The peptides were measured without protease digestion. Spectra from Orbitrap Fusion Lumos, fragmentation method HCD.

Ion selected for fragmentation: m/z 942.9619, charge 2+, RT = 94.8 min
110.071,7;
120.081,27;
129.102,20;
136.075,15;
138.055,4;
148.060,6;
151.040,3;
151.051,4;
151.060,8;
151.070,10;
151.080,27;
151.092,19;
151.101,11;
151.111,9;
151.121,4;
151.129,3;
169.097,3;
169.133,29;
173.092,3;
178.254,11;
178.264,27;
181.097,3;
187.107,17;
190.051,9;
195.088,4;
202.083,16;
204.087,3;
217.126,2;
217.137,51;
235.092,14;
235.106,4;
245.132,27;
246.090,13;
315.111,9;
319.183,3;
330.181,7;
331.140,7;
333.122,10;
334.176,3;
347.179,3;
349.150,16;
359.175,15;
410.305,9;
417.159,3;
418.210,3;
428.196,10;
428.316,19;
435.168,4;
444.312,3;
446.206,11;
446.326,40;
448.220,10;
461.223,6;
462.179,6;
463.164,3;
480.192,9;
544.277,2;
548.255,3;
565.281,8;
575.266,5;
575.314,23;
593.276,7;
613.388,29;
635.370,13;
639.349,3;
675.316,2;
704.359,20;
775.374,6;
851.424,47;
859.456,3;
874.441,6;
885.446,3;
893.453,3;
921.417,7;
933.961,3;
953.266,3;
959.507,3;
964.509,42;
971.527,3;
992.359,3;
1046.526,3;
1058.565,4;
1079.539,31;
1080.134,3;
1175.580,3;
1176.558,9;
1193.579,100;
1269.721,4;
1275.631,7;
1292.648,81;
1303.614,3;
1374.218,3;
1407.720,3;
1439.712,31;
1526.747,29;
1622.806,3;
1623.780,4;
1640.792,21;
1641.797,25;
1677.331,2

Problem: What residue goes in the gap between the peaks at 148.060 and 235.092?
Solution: Between the peaks lies a gap of 87.032, matching serine (S), for which the residue mass is 87.032.

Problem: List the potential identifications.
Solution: IMNSFVNDIFERIASE
Match confidence: 99%

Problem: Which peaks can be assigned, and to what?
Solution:
148.06  y1
235.09  y2
575.31  y5
704.36  y6
851.42  y7
964.51  y8
1079.54  y9
1193.58  y10
1292.65  y11
1439.71  y12
1526.75  y13
1640.79  y14
245.13  b2
359.18  b3
446.21  b4
593.28  b5
921.42  b8
1176.56  y10-NH3
1275.63  y11-NH3
428.20  b4-H2O
575.27  b5-H2O
675.32  b6-NH3
217.14  a2
418.21  a4
565.28  a5
933.96  precursor-H2O++
202.08  internal NS
235.11  internal SF
246.09  internal MN
315.11  internal MNS-H2O
331.14  internal NSF-H2O
333.12  internal MNS
334.18  internal SFV
349.15  internal NSF
448.22  internal NSFV
480.19  internal MNSF
120.08  imm F
1641.80  y14 isotope

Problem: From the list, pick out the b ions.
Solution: b2, b3, b4, b5 and b8.

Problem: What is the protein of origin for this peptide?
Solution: Histone H2B type 3-B (H2BC26, Q8N257), residues 62 to 77 (not unique: other genes encoding it, 1).

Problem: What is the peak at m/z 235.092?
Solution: The peak at m/z 235.092 comes from y2, that is, the last 2 residues (SE), charge 1+.